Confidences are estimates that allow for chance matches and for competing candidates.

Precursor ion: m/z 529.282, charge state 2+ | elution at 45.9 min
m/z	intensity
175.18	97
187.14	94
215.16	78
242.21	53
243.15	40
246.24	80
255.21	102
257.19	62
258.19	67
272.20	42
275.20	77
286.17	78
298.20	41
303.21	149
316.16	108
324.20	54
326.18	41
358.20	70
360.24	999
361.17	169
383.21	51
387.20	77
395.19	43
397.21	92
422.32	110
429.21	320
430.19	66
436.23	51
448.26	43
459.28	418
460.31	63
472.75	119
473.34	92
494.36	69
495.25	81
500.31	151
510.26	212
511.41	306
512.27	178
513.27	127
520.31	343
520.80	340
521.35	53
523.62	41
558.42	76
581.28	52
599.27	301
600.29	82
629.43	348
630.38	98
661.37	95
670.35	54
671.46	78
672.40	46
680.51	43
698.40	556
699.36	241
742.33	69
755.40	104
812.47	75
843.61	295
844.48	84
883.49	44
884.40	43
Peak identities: {"175.18": "y(1) +R", "303.21": "y(2) +Q", "360.24": "y(3) +G", "459.28": "y(4) +V", "629.43": "y(6) +VA", "187.14": "b(2) +AD", "316.16": "b(3) +E", "429.21": "b(4) +L", "599.27": "b(6) +VA", "698.40": "b(7) +V", "755.40": "b(8) +G", "883.49": "b(9) +Q", "286.17": "y(2)-NH3", "298.20": "b(3)-H2O", "510.26": "b(5)-H2O", "581.28": "b(6)-H2O", "500.31": "a(5)", "520.31": "prec-H2O²⁺", "361.17": "y(3) iso1", "430.19": "b(4) iso1", "460.31": "y(4) iso1", "600.29": "b(6) iso1", "630.38": "y(6) iso1", "699.36": "b(7) iso1"}
Peptide call: ADELVAVGQR
Confidence in the match: secure, 99%
Intensity explained: 59%
Residues whose order the peaks leave open: A1-D2, V5-A6

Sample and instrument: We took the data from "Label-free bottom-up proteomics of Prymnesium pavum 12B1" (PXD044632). Organism: Prymnesium parvum. Conditions of this sample: strain: 12B1; material: lyophilized cell pellet; extract: tryptic peptides (urea/SDS lysate). Proteolysis was carried out with trypsin. Data were collected with CID fragmentation on Orbitrap Fusion. The fragment scans are low resolution (about ±0.5 m/z).